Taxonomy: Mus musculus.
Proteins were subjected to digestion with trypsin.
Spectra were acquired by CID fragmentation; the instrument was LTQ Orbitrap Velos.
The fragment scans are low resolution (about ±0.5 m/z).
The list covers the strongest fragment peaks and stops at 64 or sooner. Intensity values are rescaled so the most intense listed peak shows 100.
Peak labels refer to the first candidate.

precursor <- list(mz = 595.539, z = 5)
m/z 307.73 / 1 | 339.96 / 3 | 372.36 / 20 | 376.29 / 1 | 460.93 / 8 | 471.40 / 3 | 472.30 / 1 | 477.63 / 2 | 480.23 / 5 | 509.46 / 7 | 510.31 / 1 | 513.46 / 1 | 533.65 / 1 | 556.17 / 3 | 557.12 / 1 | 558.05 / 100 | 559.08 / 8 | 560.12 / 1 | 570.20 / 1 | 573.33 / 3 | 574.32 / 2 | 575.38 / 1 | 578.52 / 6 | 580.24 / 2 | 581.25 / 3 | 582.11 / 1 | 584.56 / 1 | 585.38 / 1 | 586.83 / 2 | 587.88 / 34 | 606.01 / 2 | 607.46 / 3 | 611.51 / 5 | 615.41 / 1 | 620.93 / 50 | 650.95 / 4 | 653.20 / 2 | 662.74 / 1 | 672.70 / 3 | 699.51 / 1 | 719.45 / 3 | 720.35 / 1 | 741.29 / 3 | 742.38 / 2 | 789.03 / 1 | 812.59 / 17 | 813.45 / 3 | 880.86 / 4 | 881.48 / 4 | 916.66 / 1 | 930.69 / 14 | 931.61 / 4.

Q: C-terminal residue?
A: That is lysine (K).

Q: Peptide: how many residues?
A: Peptide length = 22 residues.

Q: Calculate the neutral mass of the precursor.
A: 2972.659 Da [(m/z − 1.00728) × 5].

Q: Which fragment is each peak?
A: 460.93 = y6^2 | 480.23 = b6^2 | 509.46 = y7^2 | 558.05 = y8^2 | 587.88 = b13^3 | 607.46 = y9^2 | 620.93 = b14^3 | 650.95 = b9^2 | 812.59 = b12^2 | 880.86 = b13^2 | 930.69 = b14^2

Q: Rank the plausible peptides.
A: [TMT6plex]-ELSREDLDLPPEHVPPPPRPPK[TMT6plex]
Confidence: 99%

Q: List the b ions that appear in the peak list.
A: b6, b9, b12, b13 and b14.

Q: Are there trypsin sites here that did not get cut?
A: 1; cleavage was missed after R4.